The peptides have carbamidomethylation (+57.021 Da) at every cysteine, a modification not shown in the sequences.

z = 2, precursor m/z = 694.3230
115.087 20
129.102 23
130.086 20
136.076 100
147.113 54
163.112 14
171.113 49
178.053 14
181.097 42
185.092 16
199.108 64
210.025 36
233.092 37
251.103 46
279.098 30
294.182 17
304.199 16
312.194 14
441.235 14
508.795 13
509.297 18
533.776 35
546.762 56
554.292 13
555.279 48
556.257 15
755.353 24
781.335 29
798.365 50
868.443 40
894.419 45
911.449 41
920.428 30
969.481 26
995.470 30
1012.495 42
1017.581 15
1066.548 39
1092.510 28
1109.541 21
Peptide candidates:
- YDPTIEDSYR[Deamidated]K (confidence 0.90)
Modifications: citrullination on R10 | Formula: C61H90N14O23 | Monoisotopic mass: 1386.6303 Da | Error: +0.8 ppm | Share of listed intensity explained: 69% | Backbone bonds with an ion: 7 of 10 | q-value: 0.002 | Neutral mass: 1386.631 Da | Residues the ladder does not order: Y1-D2, E6-D7, S8-Y9
Fragment ions:
* 129.102 = y1-H2O
* 130.086 = y1-NH3
* 136.076 = immonium Y
* 147.113 = y1
* 171.113 = PT-CO internal
* 181.097 = PT-H2O internal
* 199.108 = PT internal
* 251.103 = a2
* 279.098 = b2
* 294.182 = PTI-H2O internal
* 304.199 = y2
* 312.194 = PTI internal
* 441.235 = PTIE internal
* 546.762 = y9-NH3++
* 554.292 = y4
* 555.279 = y9++
* 781.335 = y6-NH3
* 798.365 = y6
* 894.419 = y7-NH3
* 911.449 = y7
* 995.470 = y8-NH3
* 1012.495 = y8
* 1092.510 = y9-NH3
* 1109.541 = y9

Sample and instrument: The proteins were cleaved with trypsin. These are HCD spectra acquired on Q Exactive.